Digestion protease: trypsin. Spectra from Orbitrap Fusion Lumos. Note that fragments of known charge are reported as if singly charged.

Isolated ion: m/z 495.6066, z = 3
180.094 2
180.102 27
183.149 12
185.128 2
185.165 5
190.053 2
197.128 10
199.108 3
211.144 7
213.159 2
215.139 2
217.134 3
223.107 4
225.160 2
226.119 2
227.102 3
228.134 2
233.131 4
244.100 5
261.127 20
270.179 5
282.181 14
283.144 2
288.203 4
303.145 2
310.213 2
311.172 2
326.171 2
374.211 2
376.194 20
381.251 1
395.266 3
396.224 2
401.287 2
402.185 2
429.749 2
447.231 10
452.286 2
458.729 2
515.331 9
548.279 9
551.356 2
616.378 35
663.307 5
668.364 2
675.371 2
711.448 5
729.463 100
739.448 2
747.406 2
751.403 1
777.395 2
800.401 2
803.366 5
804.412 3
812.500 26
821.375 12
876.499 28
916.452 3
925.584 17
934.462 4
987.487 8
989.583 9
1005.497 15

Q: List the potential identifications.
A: GIVPIALGTDTAGSGR
Probability correct: 99%
Next best: -

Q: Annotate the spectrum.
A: y4 (376.19), y5 (447.23), y6 (548.28), y7 (663.31), y9 (821.38), y10 (934.46), y11 (1005.50), b3 (270.18), b6 (551.36), y9-H2O (803.37), y9-H2O 2+ (402.19), y10-H2O (916.45), y10-H2O 2+ (458.73), y11-H2O (987.49), internal PIA (282.18), internal IVP (310.21), internal VPIA (381.25), internal PIAL (395.27), internal PIALG (452.29)

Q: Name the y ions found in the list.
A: y4, y5, y6, y7, y9, y10 and y11.

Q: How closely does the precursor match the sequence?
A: That is an error of -1.0 ppm, since the calculated m/z is 495.6071.